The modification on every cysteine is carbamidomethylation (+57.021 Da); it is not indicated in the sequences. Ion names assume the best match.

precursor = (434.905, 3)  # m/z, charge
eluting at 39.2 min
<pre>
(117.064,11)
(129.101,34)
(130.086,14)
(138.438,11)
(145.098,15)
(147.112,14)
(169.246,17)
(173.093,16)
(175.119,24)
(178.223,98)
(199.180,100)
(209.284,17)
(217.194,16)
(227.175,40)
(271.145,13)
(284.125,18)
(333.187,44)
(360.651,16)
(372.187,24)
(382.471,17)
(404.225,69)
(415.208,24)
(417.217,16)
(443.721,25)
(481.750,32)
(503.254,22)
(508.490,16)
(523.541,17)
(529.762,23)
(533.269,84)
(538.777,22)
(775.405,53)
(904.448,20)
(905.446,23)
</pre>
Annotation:
175.12,y1 +R
333.19,y3 +SA
404.23,y4 +A
533.27,y5 +E
775.41,y6 +K(gg)
904.45,y7 +E
503.25,y8 2+ +T
538.78,y9 2+ +A
227.18,b2 +LL
443.72,y7-H2O 2+
529.76,y9-H2O 2+
199.18,a2
145.10,int AT-CO
173.09,int AT
372.19,int EK(gg)
Top candidate: LLATEK(gg)EASAR
Conf.: almost certain, 99%
Molecular formula: C54H95N17O20
Calculated mass: 1301.6939 Da
Share of listed intensity explained: 58%
Backbone bonds with an ion: 8 of 10
Species: Homo sapiens
Observed mass: 1301.693 Da
Residues whose order the peaks leave open: S9-A10

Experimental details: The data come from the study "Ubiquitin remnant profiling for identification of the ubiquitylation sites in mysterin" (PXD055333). Sample species: Homo sapiens. Sample conditions: strain: HEK293T; material: cells; extract: K-ε-GG ubiquitin remnant peptide enrichment. The protein sample was treated with trypsin for digestion. The fragmentation method was HCD, and the measurements were made on Orbitrap Fusion Lumos.